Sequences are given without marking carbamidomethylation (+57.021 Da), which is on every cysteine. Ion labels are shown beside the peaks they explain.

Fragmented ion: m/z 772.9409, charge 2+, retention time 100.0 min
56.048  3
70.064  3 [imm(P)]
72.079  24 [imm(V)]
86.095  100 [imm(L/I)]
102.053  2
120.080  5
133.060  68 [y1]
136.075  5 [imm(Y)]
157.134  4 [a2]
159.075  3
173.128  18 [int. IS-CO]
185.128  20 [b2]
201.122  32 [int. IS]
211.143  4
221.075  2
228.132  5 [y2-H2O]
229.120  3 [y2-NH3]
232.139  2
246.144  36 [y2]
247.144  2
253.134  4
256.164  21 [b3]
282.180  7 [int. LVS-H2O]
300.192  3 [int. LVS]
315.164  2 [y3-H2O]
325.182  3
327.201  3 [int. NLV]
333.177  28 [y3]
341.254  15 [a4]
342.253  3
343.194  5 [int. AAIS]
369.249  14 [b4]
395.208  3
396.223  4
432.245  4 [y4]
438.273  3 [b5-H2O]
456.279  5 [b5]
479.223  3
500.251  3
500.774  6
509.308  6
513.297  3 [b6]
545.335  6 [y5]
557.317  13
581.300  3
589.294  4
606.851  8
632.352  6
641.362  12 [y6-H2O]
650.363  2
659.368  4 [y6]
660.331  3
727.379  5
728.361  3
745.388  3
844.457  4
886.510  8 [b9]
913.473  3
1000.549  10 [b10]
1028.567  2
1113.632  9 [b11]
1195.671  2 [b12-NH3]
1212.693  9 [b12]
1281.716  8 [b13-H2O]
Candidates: {"IAAISGPYLNLVSLN": 0.99}
PTMs: none; Share of listed intensity explained: 81%; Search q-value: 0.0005; Source protein: ABC transporter substrate-binding protein (oppA, I3R270); Protein's organism: Haloferax mediterranei; Observed mass: 1543.867 Da

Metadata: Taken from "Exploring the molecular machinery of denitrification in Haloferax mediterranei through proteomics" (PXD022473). Organism(s): Haloferax mediterranei ATCC 33500. The sample: strain: R-4 (ATCC 33500); material: membrane fraction (detergent micelles); genotype: wild type; treatment: anaerobic with 50 mM nitrate (denitrifying); time: 6 days anaerobic incubation; medium: 20% salt water with 0.5% yeast extract; extract: Triton X-100 solubilised membrane proteins; method: reversed-phase peptide LC, positive ESI QTOF, Auto MS/MS. The protein sample was treated with trypsin for digestion. Precursor fragmentation: CID.